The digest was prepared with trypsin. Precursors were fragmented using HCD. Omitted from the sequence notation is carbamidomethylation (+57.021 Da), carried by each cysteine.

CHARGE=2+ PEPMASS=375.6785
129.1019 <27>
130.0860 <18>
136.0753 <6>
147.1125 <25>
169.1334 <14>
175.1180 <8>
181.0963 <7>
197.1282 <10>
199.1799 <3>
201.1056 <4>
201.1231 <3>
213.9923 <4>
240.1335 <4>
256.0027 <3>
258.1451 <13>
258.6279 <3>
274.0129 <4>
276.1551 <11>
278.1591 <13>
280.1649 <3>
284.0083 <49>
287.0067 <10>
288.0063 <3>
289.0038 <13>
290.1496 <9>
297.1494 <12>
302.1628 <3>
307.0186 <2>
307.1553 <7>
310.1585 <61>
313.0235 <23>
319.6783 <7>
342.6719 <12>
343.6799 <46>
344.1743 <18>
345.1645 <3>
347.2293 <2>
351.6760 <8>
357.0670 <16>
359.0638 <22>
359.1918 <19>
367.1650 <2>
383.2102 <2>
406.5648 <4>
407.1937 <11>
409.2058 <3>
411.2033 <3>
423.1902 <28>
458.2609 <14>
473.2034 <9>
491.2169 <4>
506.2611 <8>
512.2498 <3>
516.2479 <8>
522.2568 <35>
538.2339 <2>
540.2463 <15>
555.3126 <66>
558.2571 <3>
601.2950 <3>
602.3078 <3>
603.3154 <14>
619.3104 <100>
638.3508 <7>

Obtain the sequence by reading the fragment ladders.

In neutral form, the 2+ precursor at m/z 375.6785 has a mass of 749.342 Da.

y series read C-terminus first; origin at water plus a proton (19.018):
y1 147.1125: +128.0947 = K
y2 276.1551: +129.0426 = E
y3 423.1902: +147.0351 = M(+15.99)
y4 522.2568: +99.0666 = V
y5 619.3104: +97.0536 = P
From: last y ion; to: whole peptide (MH+); difference: 131.04 = M

The spectrum is assigned to MPVM[Oxidation]EK, calculated mass 749.345 Da.

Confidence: 0.99
Ion assignments: 619.3104 y5, 555.3126 y5-CH4SO, 310.1585 y5(2+), 343.6799 p-CH4SO(2+), 522.2568 y4, 423.1902 y3, 129.1019 y1-H2O, 147.1125 y1, 359.1918 y3-CH4SO, 130.0860 y1-NH3, 540.2463 b5-CH4SO, 458.2609 y4-CH4SO, 278.1591 y5-CH4SO(2+), 258.1451 y2-H2O, 276.1551 y2, 473.2034 internal PVM[Oxidation]E, 201.1056 a2, 601.2950 y5-H2O, 411.2033 b4-CH4SO, 367.1650 p-NH3(2+)